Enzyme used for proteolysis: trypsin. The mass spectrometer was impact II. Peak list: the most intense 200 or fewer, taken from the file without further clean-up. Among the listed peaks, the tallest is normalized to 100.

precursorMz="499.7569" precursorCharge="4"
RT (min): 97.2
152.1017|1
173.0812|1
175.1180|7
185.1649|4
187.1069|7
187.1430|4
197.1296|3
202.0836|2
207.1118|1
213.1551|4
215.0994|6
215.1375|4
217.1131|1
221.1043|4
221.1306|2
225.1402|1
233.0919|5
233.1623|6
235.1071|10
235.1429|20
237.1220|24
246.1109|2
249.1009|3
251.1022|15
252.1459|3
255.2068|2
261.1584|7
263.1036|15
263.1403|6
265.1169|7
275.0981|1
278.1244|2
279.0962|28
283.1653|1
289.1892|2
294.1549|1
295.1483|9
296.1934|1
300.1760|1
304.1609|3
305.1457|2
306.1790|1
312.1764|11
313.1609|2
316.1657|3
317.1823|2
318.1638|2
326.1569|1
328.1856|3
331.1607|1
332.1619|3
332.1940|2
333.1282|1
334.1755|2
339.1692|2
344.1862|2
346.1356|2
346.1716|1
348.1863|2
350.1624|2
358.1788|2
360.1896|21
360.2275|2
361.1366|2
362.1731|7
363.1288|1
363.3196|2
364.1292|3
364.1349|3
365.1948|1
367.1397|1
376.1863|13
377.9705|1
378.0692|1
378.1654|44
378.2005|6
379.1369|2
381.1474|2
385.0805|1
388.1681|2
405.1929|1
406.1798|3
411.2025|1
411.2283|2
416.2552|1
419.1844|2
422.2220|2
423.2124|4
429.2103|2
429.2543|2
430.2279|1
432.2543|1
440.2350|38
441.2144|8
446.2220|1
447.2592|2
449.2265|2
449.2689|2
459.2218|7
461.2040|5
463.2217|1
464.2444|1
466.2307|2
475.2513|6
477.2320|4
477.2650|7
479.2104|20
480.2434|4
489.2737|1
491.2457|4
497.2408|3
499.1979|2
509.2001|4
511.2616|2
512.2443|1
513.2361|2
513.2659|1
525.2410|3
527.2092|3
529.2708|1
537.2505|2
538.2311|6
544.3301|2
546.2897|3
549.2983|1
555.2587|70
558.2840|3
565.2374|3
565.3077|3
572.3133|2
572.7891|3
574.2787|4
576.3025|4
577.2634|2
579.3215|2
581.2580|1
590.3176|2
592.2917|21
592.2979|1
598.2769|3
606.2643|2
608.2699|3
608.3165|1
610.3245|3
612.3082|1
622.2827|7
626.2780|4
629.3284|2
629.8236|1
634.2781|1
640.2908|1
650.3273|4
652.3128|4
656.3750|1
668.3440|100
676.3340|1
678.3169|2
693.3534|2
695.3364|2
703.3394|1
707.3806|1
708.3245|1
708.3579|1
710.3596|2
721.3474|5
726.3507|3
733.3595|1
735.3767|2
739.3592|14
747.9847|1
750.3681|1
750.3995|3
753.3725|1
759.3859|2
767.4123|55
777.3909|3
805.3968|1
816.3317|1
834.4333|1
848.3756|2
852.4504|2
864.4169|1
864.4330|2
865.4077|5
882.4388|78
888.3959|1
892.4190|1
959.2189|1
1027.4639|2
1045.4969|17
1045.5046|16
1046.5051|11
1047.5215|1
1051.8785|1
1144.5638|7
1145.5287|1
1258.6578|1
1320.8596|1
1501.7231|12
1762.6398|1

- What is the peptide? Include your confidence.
  ITYVDFLVYDVLDQHR
Estimated confidence: confident, 99%

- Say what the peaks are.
  y1 at 175.1180, y2 at 312.1764, y3 at 440.2350, y4 at 555.2587, y5 at 668.3440, y6 at 767.4123, y7 at 882.4388, y8 at 1045.5046, y9 at 1144.5638, y9²⁺ at 572.7891, y10²⁺ at 629.3284, y14⁴⁺ at 446.2220, b2 at 215.1375, b3 at 378.2005, b4 at 477.2650, b5 at 592.2917, b6 at 739.3592, b7 at 852.4504, y2-NH3 at 295.1483, y3-H2O at 422.2220, y3-NH3 at 423.2124, y4-H2O at 537.2505, y4-NH3 at 538.2311, y5-H2O at 650.3273, y7-H2O at 864.4330, y7-NH3 at 865.4077, y12-H2O at 1501.7231, b2-H2O at 197.1296, b3-H2O at 360.1896, b5-H2O at 574.2787, b6-H2O at 721.3474, b7-H2O at 834.4333, a2 at 187.1430, VD-CO internal at 187.1069, VD internal at 215.0994, FL-CO internal at 233.1623, DF-CO internal at 235.1071, TY-CO internal at 237.1220, YD-CO internal at 251.1022, FL internal at 261.1584, DF internal at 263.1036, TY internal at 265.1169, YD internal at 279.0962, DVL internal at 328.1856, FLV internal at 360.2275, DFL internal at 376.1863, YVD internal at 378.1654, DQH internal at 381.1474, VDFL internal at 475.2513, VYDV internal at 477.2320, TYVD internal at 479.2104, LVYD internal at 491.2457, y8 isotope at 1046.5051